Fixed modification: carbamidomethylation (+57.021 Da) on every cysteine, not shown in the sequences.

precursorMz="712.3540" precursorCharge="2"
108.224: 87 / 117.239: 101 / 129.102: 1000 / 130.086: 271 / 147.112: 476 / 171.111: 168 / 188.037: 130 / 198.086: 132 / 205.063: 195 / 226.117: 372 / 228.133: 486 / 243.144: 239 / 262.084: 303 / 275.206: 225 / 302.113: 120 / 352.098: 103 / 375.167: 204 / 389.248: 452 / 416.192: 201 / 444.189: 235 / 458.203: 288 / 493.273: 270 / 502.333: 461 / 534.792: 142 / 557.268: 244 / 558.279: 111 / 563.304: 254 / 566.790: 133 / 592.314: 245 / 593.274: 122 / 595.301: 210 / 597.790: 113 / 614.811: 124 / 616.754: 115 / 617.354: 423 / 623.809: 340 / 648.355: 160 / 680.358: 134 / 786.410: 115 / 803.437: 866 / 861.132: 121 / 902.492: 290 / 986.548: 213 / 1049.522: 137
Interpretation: LGGM(+15.99)M(+15.99)VWDLNKK
Confidence: 99%
Other contenders: nothing close
PTMs: oxidation on M4 and oxidation on M5
Bonds covered: 10 of 11
Measured neutral mass: 1422.693 Da
Residues whose order the peaks leave open: L1-G2
Peak annotations:
129.102  y1-H2O
130.086  y1-NH3
147.112  y1
171.111  b2
228.133  b3
262.084  internal GGM(+15.99)
275.206  y2
352.098  internal GM(+15.99)M(+15.99)
375.167  b4
389.248  y3
458.203  b5-CH4SO
502.333  y4
557.268  b6-CH4SO
617.354  y5
786.410  y6-NH3
803.437  y6
902.492  y7
1049.522  y8

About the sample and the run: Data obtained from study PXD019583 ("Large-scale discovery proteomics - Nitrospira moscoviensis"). The biological material was derived from Nitrospira moscoviensis. Recorded for this sample: run type: fraction series; strain: M-1; genome: NZ_CP011801.1; material: cells; medium: NOB mineral salts medium with nitrite; setting: membrane bioreactor, steady state; extract: soluble protein fraction, high pH reversed-phase fractionated; fraction: high pH fraction 7. Cleaved with trypsin. The instrument used was Q Exactive.